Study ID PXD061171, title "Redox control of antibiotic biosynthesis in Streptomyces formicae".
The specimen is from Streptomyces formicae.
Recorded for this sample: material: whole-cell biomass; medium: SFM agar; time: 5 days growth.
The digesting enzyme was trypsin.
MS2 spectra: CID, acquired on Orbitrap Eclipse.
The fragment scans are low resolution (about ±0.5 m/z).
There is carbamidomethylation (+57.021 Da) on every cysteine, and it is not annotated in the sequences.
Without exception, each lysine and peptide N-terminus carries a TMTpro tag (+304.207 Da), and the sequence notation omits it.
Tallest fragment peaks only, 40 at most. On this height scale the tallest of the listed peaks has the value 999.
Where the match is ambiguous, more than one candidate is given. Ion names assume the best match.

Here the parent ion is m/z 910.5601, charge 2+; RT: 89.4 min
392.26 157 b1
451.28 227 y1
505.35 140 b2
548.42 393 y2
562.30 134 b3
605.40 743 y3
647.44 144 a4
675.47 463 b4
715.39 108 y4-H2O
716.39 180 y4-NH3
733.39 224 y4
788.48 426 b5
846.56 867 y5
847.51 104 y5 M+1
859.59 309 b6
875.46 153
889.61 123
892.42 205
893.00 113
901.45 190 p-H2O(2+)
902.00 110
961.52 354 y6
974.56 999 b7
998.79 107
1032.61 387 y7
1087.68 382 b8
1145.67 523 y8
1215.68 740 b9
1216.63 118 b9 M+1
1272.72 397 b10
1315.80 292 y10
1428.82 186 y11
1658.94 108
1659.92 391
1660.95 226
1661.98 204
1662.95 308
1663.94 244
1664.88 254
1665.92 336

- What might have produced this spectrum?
  SLGILADLQGPK
Assignment confidence: 0.99

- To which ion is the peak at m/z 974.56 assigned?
  The peak at m/z 974.56 is the ion b7, which here means the first 7 residues (SLGILAD), charge 1+.

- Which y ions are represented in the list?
  y1, y2, y3, y4, y5, y6, y7, y8, y10 and y11.

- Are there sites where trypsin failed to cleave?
  The peptide contains none.

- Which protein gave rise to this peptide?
  Pyruvate kinase (KY5_1972c, A0A291Q5B4), residues 60 to 71.